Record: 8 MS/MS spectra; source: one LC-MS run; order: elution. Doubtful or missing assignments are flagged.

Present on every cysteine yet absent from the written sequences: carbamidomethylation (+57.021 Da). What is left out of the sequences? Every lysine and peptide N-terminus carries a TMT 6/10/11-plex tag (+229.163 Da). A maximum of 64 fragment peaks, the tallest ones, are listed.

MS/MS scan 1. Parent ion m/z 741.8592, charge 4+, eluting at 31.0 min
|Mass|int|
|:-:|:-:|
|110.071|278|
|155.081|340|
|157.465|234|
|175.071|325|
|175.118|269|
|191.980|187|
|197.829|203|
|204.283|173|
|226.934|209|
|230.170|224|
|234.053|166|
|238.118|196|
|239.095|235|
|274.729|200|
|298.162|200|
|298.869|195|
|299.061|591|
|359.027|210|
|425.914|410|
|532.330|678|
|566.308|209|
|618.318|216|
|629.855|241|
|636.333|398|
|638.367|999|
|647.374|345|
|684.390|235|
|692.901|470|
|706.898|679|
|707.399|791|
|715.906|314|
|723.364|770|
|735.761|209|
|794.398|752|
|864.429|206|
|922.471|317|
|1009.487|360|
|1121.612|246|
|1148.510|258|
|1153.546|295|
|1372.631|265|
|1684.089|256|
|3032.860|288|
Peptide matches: {"KNRHS[Phospho]PDHPGM[Oxidation]GSSQASSSSSLR": "firm, 99%"}
Formula: C111[13C]8H197N38[15N]2O44PS
Precursor error: +0.1 ppm
Matched intensity: 54%
Bond coverage: 8 of 22
Assigned peaks: 110.071 -> immonium H; 155.081 -> int. PG; 175.071 -> int. SS; 175.118 -> y1; 230.170 -> cleaved tag; 532.330 -> b5-H3PO4++; 618.318 -> y6-H2O; 629.855 -> b6++; 636.333 -> y6; 638.367 -> b7-H3PO4++; 706.898 -> b8-H3PO4++; 707.399 -> b8-H3PO4++ isotope; 723.364 -> y7; 794.398 -> y8; 922.471 -> y9; 1009.487 -> y10; 1153.546 -> y12

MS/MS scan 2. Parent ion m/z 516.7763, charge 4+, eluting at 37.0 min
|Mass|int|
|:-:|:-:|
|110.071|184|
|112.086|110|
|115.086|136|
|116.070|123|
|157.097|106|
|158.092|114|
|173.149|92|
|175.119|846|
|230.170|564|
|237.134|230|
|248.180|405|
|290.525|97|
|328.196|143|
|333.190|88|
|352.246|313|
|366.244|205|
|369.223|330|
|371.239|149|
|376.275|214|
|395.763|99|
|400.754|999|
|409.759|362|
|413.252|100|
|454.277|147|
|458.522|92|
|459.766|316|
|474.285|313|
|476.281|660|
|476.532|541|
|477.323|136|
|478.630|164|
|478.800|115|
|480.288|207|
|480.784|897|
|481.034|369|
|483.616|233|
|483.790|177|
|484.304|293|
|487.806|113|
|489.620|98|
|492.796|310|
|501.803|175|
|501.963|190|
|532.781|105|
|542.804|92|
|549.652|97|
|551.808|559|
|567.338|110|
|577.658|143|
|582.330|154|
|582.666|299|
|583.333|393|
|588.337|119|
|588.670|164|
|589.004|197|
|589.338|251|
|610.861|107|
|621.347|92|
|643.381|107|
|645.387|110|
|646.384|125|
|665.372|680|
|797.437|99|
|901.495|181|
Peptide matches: {"GSKS[Phospho]PSPRPNM[Oxidation]PVR": "tentative, 50%", "GSKSPS[Phospho]PRPNM[Oxidation]PVR": "tentative, 40%"}
The fragments leave the site open.
Assigned peaks for the leading candidate: 112.086 -> immonium R-NH3; 158.092 -> y1-NH3; 175.119 -> y1; 230.170 -> cleaved tag; 366.244 -> b3++; 371.239 -> y3; 400.754 -> b4-H3PO4++; 454.277 -> y4-CH4SO; 492.796 -> b6-H3PO4++; 532.781 -> b6-H2O++; 665.372 -> y6-CH4SO

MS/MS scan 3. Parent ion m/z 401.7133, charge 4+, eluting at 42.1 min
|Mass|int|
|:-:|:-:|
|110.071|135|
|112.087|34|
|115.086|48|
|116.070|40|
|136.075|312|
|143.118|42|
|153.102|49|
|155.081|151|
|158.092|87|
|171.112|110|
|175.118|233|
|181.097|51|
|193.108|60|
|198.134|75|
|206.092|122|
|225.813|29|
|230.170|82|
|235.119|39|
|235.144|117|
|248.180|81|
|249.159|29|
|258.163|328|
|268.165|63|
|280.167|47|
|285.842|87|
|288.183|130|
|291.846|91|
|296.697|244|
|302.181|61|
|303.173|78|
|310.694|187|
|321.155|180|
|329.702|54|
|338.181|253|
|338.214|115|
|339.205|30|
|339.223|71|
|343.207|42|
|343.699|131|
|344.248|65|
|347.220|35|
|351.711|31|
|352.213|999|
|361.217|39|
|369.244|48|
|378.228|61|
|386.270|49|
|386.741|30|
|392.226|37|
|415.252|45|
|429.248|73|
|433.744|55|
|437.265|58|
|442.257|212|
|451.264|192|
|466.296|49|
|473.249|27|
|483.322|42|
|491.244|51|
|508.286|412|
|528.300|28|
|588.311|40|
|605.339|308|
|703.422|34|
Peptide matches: {"RPGHGSLTNIS[Phospho]R": "fair, 70%", "RPGHGSLT[Phospho]NISR": "speculative, 15%", "something else": "speculative, 15%"}
The fragments leave the site open.
Assigned peaks for the leading candidate: 110.071 -> immonium H; 112.087 -> immonium R-NH3; 158.092 -> y1-NH3; 175.118 -> y1; 230.170 -> cleaved tag; 339.205 -> b4++; 343.207 -> y6-H3PO4++; 386.270 -> b1; 466.296 -> b2-NH3; 483.322 -> b2

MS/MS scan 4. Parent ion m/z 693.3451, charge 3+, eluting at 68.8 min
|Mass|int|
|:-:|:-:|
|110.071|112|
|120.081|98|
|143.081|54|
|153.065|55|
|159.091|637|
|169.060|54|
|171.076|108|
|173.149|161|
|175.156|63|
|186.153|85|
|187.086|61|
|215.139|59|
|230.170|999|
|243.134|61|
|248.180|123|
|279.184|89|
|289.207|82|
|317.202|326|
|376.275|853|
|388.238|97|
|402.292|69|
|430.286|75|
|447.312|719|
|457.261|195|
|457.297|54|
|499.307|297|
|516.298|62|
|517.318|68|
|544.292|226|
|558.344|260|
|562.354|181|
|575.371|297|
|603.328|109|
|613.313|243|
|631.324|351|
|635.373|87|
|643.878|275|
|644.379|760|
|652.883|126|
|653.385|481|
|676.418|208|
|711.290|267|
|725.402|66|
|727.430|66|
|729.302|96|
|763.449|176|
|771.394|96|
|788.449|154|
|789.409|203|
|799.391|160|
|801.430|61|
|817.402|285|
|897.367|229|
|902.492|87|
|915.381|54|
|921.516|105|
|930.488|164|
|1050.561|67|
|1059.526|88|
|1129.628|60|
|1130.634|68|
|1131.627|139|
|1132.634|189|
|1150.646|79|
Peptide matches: {"SAS[Phospho]SSWLEGTSTQAK": "good, 90%", "SASS[Phospho]SWLEGTSTQAK": "speculative, 10%"}
The fragments leave the site open.
Formula: C80[13C]8H143N20[15N]2O33P
Precursor error: +0.0 ppm
Matched intensity: 57%
Bond coverage: 11 of 14
Assigned peaks for the leading candidate: 159.091 -> immonium W; 215.139 -> int. LE-CO; 230.170 -> cleaved tag; 243.134 -> int. LE; 289.207 -> a1; 317.202 -> b1; 376.275 -> y1; 388.238 -> b2; 430.286 -> y2-NH3; 447.312 -> y2; 457.261 -> b3-H3PO4; 544.292 -> b4-H3PO4; 558.344 -> y3-NH3; 575.371 -> y3; 631.324 -> b5-H3PO4; 676.418 -> y4; 711.290 -> b5-H2O; 729.302 -> b5; 763.449 -> y5; 817.402 -> b6-H3PO4; 897.367 -> b6-H2O; 915.381 -> b6; 921.516 -> y7; 930.488 -> b7-H3PO4; 1050.561 -> y8; 1059.526 -> b8-H3PO4

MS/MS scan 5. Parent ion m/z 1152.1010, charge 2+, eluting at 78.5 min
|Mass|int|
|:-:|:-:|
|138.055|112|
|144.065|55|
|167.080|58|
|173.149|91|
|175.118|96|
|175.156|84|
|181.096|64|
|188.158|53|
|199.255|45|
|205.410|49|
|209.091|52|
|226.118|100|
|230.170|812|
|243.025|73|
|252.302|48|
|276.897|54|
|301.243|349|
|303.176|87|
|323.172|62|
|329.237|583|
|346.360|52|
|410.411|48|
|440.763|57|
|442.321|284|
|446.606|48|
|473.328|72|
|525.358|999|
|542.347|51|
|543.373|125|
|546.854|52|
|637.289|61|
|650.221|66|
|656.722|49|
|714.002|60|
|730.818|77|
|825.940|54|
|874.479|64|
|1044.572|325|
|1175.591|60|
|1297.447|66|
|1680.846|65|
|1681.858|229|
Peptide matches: {"VLT[Phospho]PPQAAGDGILATTANQR": "good, 90%"}
Formula: C93[13C]4H165N27[15N]O34P
Precursor error: -0.5 ppm
Matched intensity: 65%
Bond coverage: 7 of 19
Assigned peaks: 175.118 -> y1; 226.118 -> int. PQ; 230.170 -> cleaved tag; 301.243 -> a1; 303.176 -> y2; 323.172 -> int. PPQ; 329.237 -> b1; 442.321 -> b2; 525.358 -> b3-H3PO4; 874.479 -> y8; 1044.572 -> y10; 1680.846 -> y17

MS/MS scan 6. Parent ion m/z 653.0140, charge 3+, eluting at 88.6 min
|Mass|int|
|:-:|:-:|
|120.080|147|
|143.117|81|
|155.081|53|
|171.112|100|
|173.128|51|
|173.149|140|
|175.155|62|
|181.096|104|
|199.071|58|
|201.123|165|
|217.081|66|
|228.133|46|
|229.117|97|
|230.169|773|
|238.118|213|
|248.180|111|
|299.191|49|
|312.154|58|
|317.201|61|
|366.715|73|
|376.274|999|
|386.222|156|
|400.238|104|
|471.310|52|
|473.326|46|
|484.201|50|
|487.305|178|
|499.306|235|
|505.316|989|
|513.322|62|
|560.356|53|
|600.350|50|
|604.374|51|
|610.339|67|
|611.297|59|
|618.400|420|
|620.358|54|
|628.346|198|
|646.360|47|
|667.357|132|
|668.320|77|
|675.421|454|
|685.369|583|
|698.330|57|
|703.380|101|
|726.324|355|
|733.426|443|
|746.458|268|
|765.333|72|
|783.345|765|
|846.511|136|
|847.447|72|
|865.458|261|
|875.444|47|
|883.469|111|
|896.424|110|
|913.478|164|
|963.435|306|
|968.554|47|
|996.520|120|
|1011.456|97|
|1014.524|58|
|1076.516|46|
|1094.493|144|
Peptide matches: {"ST[Phospho]LGDLDTVAGLEK": "good, 90%", "S[Phospho]TLGDLDTVAGLEK": "speculative, 5%"}
The fragments leave the site open.
Formula: C76[13C]8H144N17[15N]2O31P
Precursor error: -1.1 ppm
Matched intensity: 63%
Bond coverage: 11 of 13
Assigned peaks for the leading candidate: 143.117 -> int. LG-CO; 171.112 -> int. LG; 173.128 -> int. TV-CO; 199.071 -> int. DT-H2O; 201.123 -> int. TV; 217.081 -> int. DT; 228.133 -> int. VAG; 229.117 -> int. DL; 230.169 -> cleaved tag; 317.201 -> b1; 376.274 -> y1; 400.238 -> b2-H3PO4; 487.305 -> y2-H2O; 505.316 -> y2; 513.322 -> b3-H3PO4; 611.297 -> b3; 618.400 -> y3; 620.358 -> precursor-H3PO4+++; 668.320 -> b4; 675.421 -> y4; 685.369 -> b5-H3PO4; 746.458 -> y5; 765.333 -> b5-H2O; 783.345 -> b5; 896.424 -> b6; 913.478 -> b7-H3PO4; 1011.456 -> b7; 1014.524 -> b8-H3PO4; 1094.493 -> b8-H2O

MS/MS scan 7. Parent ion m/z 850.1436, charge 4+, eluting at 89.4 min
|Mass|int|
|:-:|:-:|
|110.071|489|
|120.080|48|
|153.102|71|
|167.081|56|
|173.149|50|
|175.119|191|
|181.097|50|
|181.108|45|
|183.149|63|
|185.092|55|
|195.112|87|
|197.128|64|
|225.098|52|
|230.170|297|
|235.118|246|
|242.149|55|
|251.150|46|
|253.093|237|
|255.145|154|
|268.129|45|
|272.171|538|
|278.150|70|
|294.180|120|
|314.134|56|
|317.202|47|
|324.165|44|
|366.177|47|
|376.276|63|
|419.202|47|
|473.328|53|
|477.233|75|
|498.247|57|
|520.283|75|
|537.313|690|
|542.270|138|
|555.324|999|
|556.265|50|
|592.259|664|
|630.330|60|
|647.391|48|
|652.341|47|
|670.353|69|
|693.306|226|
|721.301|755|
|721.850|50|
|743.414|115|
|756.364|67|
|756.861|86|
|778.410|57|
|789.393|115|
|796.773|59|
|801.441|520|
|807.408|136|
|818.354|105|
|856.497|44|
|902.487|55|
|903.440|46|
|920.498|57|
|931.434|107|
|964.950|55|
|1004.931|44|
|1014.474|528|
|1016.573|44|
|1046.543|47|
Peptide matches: {"SCDEPLT[Phospho]PPPHS[Phospho]PTSMLQLIHDPVSPR": "fair, 70%", "SCDEPLT[Phospho]PPPHSPTS[Phospho]MLQLIHDPVSPR": "speculative, 15%", "SCDEPLT[Phospho]PPPHSPT[Phospho]SMLQLIHDPVSPR": "speculative, 10%"}
The fragments leave the site open.
Assigned peaks for the leading candidate: 110.071 -> immonium H; 167.081 -> int. SP-H2O; 175.119 -> y1; 185.092 -> int. SP; 195.112 -> int. PP; 197.128 -> int. PV; 225.098 -> int. HD-CO; 230.170 -> cleaved tag; 235.118 -> int. PH; 242.149 -> int. LQ; 251.150 -> int. IH; 253.093 -> int. HD; 255.145 -> y2-NH3; 272.171 -> y2; 317.202 -> b1; 366.177 -> int. IHD; 477.233 -> b2; 537.313 -> y5-H2O; 555.324 -> y5; 592.259 -> b3; 652.341 -> y6-H2O; 670.353 -> y6; 693.306 -> a4; 721.301 -> b4; 721.850 -> b11-H3PO4++; 789.393 -> y7-H2O; 807.408 -> y7; 818.354 -> b5; 902.487 -> y8-H2O; 903.440 -> a6; 920.498 -> y8; 931.434 -> b6; 1014.474 -> b7-H3PO4

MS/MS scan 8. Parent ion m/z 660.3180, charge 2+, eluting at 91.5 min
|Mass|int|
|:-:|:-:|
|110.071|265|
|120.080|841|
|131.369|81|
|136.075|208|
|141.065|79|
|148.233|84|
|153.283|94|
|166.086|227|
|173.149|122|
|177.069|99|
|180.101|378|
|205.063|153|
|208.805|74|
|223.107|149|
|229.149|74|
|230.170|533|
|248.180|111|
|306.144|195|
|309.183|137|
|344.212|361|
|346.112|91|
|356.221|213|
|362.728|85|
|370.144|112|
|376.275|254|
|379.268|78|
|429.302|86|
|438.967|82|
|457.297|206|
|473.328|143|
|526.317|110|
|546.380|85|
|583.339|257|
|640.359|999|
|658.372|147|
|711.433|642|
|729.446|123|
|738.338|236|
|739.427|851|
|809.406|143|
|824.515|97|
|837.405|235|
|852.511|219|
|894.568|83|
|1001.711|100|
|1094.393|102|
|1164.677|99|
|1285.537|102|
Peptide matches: {"NS[Phospho]DSGSSK": "tentative, 50%", "NSDS[Phospho]GSSK": "speculative, 25%", "NSDSGSS[Phospho]K": "speculative, 10%", "something else": "speculative, 15%"}
The fragments leave the site open.
Assigned peaks for the leading candidate: 230.170 -> cleaved tag; 344.212 -> b1; 376.275 -> y1; 809.406 -> y6

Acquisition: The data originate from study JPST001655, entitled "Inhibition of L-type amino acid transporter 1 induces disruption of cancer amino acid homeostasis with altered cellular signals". Sample origin: Homo sapiens. The sample: material: biliary tract cancer cells; strain: KKU-100; time: 15 min; extract: Fe(III)-IMAC phosphopeptide enrichment. enzyme=trypsin. The instrument in this experiment was Q Exactive.